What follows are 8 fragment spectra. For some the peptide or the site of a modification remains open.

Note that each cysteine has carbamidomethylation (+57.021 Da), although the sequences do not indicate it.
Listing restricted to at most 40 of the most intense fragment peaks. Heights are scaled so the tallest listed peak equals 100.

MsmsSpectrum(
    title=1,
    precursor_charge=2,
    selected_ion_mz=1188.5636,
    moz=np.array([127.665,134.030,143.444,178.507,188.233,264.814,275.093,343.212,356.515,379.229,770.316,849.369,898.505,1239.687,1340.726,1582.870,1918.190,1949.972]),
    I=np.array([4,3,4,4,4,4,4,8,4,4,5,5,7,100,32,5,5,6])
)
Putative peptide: ESEGSCGSELTPMLTLNNLPAR (confidence 60%)
Ions assigned: 1239.687 [y11]; 1340.726 [y12]; 343.212 [y3]; 898.505 [y8]; 1582.870 [y14]

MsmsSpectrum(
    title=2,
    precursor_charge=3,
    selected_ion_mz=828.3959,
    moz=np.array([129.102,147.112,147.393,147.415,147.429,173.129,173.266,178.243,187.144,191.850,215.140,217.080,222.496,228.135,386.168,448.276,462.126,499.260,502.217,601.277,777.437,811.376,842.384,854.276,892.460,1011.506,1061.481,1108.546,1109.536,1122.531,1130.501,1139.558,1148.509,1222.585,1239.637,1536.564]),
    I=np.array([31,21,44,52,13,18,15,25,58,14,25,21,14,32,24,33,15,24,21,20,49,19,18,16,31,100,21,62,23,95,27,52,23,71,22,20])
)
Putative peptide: VKDEELDTMSINSEDSEISITK (confidence 90%)
Calculated monoisotopic mass: 2482.1632 Da; Error: +1.1 ppm; Share of listed intensity explained: 37%; Source protein: Uncharacterized protein LOC113494796 (LOC113494796, A0A7E5VL84)
Ions assigned: 1222.585 [y11]; 1108.546 [y10]; 777.437 [y7]; 448.276 [y4]; 892.460 [y8]; 129.102 [y1-H2O]; 1130.501 [b10-H2O]; 1148.509 [b10]; 1061.481 [b9]; 502.217 [int KDEE]; 147.112 [y1]; 601.277 [b5]; 811.376 [b7-H2O]

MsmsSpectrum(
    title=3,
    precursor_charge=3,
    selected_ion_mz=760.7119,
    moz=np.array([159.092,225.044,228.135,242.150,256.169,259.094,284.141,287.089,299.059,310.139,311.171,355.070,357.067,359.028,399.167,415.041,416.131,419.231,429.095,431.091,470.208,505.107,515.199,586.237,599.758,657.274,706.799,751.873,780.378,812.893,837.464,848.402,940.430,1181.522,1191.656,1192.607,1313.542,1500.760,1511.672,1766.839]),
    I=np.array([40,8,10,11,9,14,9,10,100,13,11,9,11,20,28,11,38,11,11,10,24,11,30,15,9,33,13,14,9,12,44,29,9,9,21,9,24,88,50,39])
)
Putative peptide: DPWAPAAAPPDPWAPAGHLQSK (confidence 60%)
Ions assigned: 1500.760 [y14]; 837.464 [y8]; 159.092 [immonium W]; 399.167 [b3]; 470.208 [b4]; 310.139 [int PPD]; 419.231 [y8++]; 311.171 [int APAA]; 780.378 [b8]

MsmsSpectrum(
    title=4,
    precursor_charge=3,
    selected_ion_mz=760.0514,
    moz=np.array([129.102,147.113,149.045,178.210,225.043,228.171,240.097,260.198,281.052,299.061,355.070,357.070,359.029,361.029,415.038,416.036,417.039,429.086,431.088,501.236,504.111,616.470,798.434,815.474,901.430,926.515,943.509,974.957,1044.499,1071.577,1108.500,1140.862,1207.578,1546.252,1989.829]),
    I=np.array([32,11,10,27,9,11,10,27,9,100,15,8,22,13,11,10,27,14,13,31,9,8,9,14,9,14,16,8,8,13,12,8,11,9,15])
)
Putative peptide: VKIEEM(ox)NTM(ox)VQQQQEAVIK (confidence 90%)
Calculated monoisotopic mass: 2277.1345 Da; Error: -0.9 ppm; Share of listed intensity explained: 29%; Source protein: V-type proton ATPase subunit G (LOC113493730, A0A7E5VH41)
Ions assigned: 129.102 [y1-H2O]; 260.198 [y2]; 943.509 [y8]; 815.474 [y7]; 1071.577 [y9]; 1108.500 [b9]; 228.171 [b2]; 1207.578 [b10]; 147.113 [y1]; 798.434 [y7-NH3]; 1044.499 [b9-CH4SO]

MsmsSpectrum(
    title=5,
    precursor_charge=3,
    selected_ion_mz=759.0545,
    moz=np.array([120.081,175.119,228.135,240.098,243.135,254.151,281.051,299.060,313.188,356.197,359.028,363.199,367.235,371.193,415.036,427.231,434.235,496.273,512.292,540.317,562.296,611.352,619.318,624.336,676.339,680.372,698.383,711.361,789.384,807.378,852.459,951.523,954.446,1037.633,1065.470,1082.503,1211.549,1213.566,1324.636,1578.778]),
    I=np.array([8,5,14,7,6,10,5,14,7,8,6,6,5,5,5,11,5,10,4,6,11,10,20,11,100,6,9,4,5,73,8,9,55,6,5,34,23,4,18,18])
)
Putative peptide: VQQALASPGVLEQFMGGGAATSR (confidence 99%)
Calculated monoisotopic mass: 2274.1427 Da; Error: -0.4 ppm; Share of listed intensity explained: 87%; Source protein: Glutathione synthetase (LOC113494305, A0A7E5VJC9)
Ions assigned: 676.339 [y8]; 807.378 [y9]; 954.446 [y10]; 1082.503 [y11]; 1211.549 [y12]; 619.318 [y7]; 1324.636 [y13]; 228.135 [b2]; 427.231 [b4]; 562.296 [y6]; 624.336 [int PGVLEQ]; 611.352 [b6]; 496.273 [int PGVLE]; 254.151 [int PGV]; 698.383 [b7]; 951.523 [b10]; 356.197 [b3]; 120.081 [immonium F]; 852.459 [b9]; 313.188 [int QAL]; 243.135 [int LE]; 540.317 [b5]; 363.199 [y3]; 680.372 [b7-H2O]; 789.384 [y16++]; 434.235 [y4]; 371.193 [int LEQ]; 175.119 [y1]; 1065.470 [y11-NH3]; 367.235 [int PGVL]

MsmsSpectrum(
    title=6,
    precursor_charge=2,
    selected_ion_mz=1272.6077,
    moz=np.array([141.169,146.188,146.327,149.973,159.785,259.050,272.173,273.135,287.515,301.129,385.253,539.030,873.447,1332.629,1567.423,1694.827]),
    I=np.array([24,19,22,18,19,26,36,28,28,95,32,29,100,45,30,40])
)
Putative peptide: NWISSPTPLDTPM(ox)NTPEFDIPR (confidence 60%)
Ions assigned: 873.447 [y7]; 301.129 [b2]; 1332.629 [y11]; 272.173 [y2]; 385.253 [y3]; 273.135 [a2]

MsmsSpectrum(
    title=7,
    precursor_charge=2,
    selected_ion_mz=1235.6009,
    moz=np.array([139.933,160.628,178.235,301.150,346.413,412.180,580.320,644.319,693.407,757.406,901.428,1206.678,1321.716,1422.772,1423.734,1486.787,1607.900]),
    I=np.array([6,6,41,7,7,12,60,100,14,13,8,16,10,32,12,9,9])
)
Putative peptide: GPEQLCDALTDSEVVVIPAGM(ox)PR (confidence 60%)
Ions assigned: 644.319 [y6]; 580.320 [y6-CH4SO]; 1206.678 [y12-CH4SO]; 693.407 [y7-CH4SO]; 757.406 [y7]; 412.180 [b4]; 1321.716 [y13-CH4SO]

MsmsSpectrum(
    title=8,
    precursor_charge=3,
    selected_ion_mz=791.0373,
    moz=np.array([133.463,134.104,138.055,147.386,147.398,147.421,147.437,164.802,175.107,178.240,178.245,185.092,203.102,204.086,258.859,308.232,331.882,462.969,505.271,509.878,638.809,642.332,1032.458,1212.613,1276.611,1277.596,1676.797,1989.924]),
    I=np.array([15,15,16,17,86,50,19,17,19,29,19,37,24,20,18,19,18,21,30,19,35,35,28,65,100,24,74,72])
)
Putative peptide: TTTTTTVM(ox)GNAPFGSM(ox)VHGATTR (confidence 60%)
Ions assigned: 1276.611 [y12]; 1212.613 [y12-CH4SO]; 185.092 [b2-H2O]; 638.809 [y12++]; 642.332 [y6]; 505.271 [y5]; 203.102 [b2]; 175.107 [a2]

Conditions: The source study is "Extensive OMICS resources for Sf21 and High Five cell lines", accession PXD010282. The study's record names Spodoptera frugiperda and Trichoplusia ni. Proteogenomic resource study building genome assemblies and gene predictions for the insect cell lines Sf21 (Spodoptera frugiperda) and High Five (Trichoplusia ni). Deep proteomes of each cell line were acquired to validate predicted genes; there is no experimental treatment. Proteolytic enzyme: trypsin. Fragments with a clear isotope pattern were recalculated as singly charged ions.